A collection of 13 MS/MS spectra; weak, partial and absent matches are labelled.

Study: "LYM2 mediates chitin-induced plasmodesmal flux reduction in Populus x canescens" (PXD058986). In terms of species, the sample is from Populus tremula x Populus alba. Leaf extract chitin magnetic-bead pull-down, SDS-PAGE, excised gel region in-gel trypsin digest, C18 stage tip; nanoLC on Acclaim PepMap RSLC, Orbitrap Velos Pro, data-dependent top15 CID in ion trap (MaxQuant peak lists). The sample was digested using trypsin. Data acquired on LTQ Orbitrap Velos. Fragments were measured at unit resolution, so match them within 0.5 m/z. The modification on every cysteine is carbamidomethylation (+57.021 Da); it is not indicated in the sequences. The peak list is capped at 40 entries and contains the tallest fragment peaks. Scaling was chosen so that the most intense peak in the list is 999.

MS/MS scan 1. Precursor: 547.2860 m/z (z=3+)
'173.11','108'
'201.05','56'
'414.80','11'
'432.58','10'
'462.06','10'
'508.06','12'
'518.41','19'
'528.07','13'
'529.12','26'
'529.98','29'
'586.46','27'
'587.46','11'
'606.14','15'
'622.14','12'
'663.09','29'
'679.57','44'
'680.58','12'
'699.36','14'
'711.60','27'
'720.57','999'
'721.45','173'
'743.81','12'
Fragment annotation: none
Possible peptides: unidentified
Neutral mass: 1638.836 Da

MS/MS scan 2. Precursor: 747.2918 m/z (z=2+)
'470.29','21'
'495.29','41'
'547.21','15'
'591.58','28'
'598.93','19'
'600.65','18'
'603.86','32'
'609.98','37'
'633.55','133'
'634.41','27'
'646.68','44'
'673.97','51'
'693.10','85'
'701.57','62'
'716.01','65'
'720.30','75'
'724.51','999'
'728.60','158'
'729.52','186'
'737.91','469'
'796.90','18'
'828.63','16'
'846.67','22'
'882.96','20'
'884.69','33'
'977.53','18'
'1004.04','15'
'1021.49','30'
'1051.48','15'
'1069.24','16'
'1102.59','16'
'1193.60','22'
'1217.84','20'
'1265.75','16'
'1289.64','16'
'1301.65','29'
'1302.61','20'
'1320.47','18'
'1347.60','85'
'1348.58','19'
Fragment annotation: none
Possible peptides: no reliable match
Neutral mass: 1492.569 Da

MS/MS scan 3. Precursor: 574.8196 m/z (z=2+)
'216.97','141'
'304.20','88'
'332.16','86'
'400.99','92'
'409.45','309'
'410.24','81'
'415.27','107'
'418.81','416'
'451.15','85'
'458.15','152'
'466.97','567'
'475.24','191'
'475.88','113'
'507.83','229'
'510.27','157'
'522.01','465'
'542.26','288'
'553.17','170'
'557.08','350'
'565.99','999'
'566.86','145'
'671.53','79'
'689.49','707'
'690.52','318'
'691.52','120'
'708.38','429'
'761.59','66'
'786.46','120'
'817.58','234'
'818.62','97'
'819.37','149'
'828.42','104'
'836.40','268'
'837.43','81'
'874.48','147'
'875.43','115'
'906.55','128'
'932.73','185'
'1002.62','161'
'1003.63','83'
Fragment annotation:
m/z 565.99: prec-H2O(2+)
m/z 689.49: y6
m/z 466.97: y8(2+)
m/z 690.52: y6 iso1
m/z 409.45: y7(2+)
m/z 817.58: y7
m/z 932.73: y8
m/z 1002.62: b9
m/z 874.48: b8
m/z 818.62: y7 iso1
m/z 304.20: a3
m/z 332.16: b3
m/z 1003.63: b9 iso1
m/z 671.53: y6-H2O
m/z 761.59: b7
Possible peptides:
1) SEDKPGFLKK (0.95)
Intensity explained: 47% | Neutral mass: 1147.625 Da | Stretches of unproven order: S1-E2, P5-F7

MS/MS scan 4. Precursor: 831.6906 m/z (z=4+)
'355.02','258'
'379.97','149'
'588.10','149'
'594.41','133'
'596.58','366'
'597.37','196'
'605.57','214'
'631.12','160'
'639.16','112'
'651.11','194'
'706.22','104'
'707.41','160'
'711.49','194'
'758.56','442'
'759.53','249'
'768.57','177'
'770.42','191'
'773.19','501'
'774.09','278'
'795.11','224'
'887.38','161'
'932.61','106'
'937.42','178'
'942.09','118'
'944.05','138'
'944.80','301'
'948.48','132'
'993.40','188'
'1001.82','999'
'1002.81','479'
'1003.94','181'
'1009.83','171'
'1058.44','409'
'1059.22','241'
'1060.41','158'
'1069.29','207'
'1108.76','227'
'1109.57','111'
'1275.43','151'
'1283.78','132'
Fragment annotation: none
Possible peptides: unassigned
Neutral mass: 3322.733 Da

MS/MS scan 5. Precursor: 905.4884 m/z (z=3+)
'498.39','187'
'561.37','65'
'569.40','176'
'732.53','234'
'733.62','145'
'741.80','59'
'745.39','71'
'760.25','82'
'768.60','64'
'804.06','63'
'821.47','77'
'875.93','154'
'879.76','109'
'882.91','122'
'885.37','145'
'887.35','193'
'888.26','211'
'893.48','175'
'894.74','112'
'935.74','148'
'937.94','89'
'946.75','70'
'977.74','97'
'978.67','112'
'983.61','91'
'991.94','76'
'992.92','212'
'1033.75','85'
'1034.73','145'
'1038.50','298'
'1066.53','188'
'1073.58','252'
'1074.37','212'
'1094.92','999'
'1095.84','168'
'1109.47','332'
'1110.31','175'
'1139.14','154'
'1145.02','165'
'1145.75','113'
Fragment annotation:
m/z 1109.47: b20(2+)
m/z 1073.58: b19(2+)
m/z 732.53: y6
m/z 498.39: y4
m/z 569.40: y5
m/z 935.74: b17(2+) or b8
m/z 733.62: y6 iso1
m/z 885.37: b16(2+)
m/z 1033.75: y9
m/z 991.94: b18(2+)
m/z 946.75: y8
Possible peptides:
1) EENPRVPIIVTGNDFSTLYAPLIR (0.90)
Intensity explained: 28% | Neutral mass: 2713.443 Da | Stretches of unproven order: E1-F15, T17-L18, P21-R24

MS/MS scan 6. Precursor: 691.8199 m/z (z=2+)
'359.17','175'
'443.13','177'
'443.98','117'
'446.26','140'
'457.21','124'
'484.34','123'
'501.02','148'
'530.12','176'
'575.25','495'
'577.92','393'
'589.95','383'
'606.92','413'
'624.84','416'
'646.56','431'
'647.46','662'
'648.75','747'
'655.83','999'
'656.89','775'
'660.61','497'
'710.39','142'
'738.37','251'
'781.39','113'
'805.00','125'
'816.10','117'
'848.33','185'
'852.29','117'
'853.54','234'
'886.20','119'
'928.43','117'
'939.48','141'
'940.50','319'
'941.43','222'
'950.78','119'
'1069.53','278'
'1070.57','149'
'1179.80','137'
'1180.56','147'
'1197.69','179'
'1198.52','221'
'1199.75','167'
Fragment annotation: none
Possible peptides: not identified
Neutral mass: 1381.625 Da

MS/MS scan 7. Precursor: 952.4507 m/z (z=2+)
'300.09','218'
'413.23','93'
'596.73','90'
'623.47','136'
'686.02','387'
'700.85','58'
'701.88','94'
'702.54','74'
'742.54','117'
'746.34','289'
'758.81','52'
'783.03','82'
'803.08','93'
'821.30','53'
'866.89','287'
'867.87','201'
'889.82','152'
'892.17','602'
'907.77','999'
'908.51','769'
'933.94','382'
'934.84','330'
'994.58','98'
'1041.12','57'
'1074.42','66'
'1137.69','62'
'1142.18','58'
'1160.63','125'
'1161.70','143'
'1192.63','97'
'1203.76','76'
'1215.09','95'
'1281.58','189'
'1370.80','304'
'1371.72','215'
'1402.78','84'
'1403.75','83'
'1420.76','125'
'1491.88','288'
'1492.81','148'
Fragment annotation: none
Possible peptides: unidentified
Neutral mass: 1902.887 Da

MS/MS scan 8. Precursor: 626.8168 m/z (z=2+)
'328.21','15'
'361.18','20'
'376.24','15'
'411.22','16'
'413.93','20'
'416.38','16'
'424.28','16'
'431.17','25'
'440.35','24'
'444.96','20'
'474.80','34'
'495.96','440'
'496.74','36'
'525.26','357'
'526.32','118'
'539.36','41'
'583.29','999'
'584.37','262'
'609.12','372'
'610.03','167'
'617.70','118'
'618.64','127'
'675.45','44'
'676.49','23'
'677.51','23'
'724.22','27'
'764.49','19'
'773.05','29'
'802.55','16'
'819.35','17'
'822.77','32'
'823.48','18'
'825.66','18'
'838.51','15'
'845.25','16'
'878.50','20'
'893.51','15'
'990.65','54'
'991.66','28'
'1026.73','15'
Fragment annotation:
m/z 495.96: y10(2+)
m/z 617.70: prec-H2O(2+)
m/z 990.65: y10
m/z 675.45: y7
m/z 822.77: y8
m/z 991.66: y10 iso1
m/z 431.17: b4
m/z 677.51: b6
m/z 676.49: y7 iso1
Possible peptides:
1) DFPAFVSLGDGK (0.50)
Neutral mass: 1251.619 Da

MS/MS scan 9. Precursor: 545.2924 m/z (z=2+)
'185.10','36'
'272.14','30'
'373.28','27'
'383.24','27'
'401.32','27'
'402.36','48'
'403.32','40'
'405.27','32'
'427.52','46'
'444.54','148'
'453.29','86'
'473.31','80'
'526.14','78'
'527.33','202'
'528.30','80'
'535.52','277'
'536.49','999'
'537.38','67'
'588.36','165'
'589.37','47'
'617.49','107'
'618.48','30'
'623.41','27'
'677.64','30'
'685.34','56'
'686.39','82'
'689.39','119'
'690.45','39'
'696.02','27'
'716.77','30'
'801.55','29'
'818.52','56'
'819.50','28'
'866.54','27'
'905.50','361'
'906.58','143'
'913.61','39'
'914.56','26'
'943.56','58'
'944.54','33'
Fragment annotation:
m/z 536.49: prec-H2O(2+)
m/z 905.50: y9
m/z 588.36: y6
m/z 444.54: y9-H2O(2+)
m/z 906.58: y9 iso1
m/z 689.39: y7
m/z 453.29: y9(2+)
m/z 943.56: b10
m/z 818.52: y8
m/z 589.37: y6 iso1
m/z 690.45: y7 iso1
m/z 185.10: b2
m/z 944.54: b10 iso1
m/z 272.14: b3
m/z 819.50: y8 iso1
m/z 383.24: b4-H2O
m/z 401.32: b4
m/z 373.28: a4
Possible peptides:
1) ALSETGGDIVK (0.80)
Neutral mass: 1088.570 Da

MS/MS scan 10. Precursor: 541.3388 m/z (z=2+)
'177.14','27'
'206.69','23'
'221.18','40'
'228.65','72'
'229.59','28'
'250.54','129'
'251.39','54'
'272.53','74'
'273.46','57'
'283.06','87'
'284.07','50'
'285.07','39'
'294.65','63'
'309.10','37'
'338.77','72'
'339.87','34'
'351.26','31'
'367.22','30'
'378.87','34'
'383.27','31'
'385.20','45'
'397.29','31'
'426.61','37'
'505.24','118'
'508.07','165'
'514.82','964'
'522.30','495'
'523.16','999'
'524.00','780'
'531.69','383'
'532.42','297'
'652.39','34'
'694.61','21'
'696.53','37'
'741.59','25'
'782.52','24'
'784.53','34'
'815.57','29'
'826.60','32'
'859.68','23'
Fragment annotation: none
Possible peptides: unknown
Neutral mass: 1080.663 Da

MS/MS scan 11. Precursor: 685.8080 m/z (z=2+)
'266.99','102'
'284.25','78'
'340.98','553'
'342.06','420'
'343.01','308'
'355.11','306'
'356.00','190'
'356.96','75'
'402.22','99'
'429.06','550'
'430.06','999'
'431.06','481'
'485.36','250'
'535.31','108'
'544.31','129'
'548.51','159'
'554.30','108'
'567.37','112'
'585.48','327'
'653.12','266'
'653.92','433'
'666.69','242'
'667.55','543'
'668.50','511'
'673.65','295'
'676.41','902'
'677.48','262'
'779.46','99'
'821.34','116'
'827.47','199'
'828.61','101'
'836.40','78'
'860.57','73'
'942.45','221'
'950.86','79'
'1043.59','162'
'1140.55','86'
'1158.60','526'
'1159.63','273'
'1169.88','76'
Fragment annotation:
m/z 676.41: prec-H2O(2+)
m/z 429.06: b4
m/z 1158.60: y10
m/z 673.65: b6
m/z 1159.63: y10 iso1
m/z 942.45: y8
m/z 827.47: y7
m/z 1043.59: y9
m/z 544.31: b5
m/z 535.31: y5
m/z 828.61: y7 iso1
m/z 1140.55: y10-H2O
m/z 836.40: b7
Possible peptides:
1) LVDTDEYSESGR (0.85)
Intensity explained: 33% | Neutral mass: 1369.601 Da | Stretches of unproven order: L1-V2, S8-R12

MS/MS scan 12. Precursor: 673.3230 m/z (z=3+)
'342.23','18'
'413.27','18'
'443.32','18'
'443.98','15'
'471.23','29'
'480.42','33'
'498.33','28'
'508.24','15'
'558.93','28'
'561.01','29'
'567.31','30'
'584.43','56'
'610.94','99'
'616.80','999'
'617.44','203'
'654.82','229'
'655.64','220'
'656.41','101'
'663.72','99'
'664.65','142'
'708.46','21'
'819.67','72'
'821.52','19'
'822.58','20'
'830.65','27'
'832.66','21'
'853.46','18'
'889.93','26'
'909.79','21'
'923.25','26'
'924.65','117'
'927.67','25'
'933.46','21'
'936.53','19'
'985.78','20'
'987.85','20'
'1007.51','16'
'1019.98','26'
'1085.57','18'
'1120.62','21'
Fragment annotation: none
Possible peptides: unidentified
Neutral mass: 2016.947 Da

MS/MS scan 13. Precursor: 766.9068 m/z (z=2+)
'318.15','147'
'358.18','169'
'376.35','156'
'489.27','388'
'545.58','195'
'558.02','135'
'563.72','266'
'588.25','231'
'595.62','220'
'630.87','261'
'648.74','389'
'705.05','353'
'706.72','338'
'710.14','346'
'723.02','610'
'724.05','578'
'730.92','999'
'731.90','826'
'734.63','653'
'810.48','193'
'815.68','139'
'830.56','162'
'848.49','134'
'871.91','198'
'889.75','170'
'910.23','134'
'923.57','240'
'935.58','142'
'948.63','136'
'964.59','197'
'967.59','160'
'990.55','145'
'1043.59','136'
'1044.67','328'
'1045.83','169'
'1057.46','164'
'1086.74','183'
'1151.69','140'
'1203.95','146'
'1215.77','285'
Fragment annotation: none
Possible peptides: no confident match
Neutral mass: 1531.799 Da